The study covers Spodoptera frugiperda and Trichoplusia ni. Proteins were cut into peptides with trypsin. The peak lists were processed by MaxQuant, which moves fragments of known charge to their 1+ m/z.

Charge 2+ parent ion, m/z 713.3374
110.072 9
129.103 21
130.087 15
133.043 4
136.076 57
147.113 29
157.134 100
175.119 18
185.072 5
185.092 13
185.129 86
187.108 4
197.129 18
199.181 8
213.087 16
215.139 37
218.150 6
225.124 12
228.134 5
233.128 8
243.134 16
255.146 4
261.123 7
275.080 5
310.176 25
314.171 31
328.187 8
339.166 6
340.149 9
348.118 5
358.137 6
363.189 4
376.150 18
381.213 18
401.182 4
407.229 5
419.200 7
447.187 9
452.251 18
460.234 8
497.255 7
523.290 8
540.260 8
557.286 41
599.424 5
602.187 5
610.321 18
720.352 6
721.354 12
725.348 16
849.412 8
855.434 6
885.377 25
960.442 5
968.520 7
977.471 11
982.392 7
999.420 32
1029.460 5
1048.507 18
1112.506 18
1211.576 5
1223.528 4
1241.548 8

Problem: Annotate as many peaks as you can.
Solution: 147.113 -> y1 +K | 310.176 -> y2 +Y | 381.213 -> y3 +A | 452.251 -> y4 +A | 523.290 -> y5 +A | 610.321 -> y6 +S | 725.348 -> y7 +D | 885.377 -> y8 +C[Carbamidomethyl] | 999.420 -> y9 +N | 1112.506 -> y10 +L | 1241.548 -> y11 +E | 185.129 -> b2 +AL | 314.171 -> b3 +E | 129.103 -> y1-H2O | 130.087 -> y1-NH3 | 982.392 -> y9-NH3 | 1223.528 -> y11-H2O | 157.134 -> a2 | 215.139 -> internal LE-CO | 225.124 -> internal LE-H2O | 228.134 -> internal LN | 243.134 -> internal LE | 275.080 -> internal NC[Carbamidomethyl] | 133.043 -> Imm-C(cam) | 136.076 -> Imm-Y

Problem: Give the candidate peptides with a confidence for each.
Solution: ALELNC[Carbamidomethyl]DSAAAYK
Assignment confidence: confident, 99%
Close rivals: none found

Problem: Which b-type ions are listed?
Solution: b2 and b3.

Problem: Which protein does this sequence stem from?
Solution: Heat shock protein 70 cognate-interacting protein-like protein (A0A5Q0TYX2, Spodoptera frugiperda), residues 183 to 195 (not unique: other genes encoding it, 3).

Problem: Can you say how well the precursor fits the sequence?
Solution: Calc. m/z 713.3376, error -0.2 ppm.